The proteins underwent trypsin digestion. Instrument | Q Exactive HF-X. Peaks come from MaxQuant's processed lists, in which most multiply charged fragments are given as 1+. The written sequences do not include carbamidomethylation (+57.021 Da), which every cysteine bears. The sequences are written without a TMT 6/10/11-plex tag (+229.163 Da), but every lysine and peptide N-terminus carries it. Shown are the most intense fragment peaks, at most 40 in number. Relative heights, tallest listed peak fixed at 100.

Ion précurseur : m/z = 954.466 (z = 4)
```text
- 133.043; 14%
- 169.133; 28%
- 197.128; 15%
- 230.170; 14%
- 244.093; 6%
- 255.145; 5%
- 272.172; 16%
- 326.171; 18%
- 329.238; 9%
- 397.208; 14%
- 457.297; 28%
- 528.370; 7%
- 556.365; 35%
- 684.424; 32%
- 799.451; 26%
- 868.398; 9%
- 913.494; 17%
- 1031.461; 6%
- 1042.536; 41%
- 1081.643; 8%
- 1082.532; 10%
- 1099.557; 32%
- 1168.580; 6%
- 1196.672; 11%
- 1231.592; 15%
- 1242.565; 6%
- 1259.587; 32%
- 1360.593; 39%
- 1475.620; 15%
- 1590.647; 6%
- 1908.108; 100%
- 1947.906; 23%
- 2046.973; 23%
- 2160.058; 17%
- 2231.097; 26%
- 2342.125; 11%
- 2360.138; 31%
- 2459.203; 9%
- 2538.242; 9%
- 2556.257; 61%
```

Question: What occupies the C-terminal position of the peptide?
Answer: Arginine (R)

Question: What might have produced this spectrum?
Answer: VQVQDNEGCPVEALVKDN[Deamidated]GNGTYSCSYVPR - 0.95

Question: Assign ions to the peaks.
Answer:
C(cam) immonium	133.043
internal-PV-CO	169.133
internal-PV	197.128
tag ion	230.170
internal-QD	244.093
y2-NH3	255.145
y2	272.172
internal-PVE	326.171
b1	329.238
internal-PVEA	397.208
b2	457.297
a3	528.370
b3	556.365
b4	684.424
b5	799.451
y7	868.398
b6	913.494
y8	1031.461
b7	1042.536
b8-NH3	1082.532
b8	1099.557
a9	1231.592
b9-NH3	1242.565
b9	1259.587
y12	1360.593
y13	1475.620
y14	1590.647
y15	1947.906
y16	2046.973
y17	2160.058
y18	2231.097
y19-H2O	2342.125
y19	2360.138
y20	2459.203
y21-H2O	2538.242
y21	2556.257

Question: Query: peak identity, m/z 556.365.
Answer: The peak at m/z 556.365 comes from b3, that is, the first 3 residues (VQV), charge 1+.

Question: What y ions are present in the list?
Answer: y2, y7, y8, y12, y13, y14, y15, y16, y17, y18, y19, y20 and y21.

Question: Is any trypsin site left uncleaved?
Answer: 1 in total, after K16.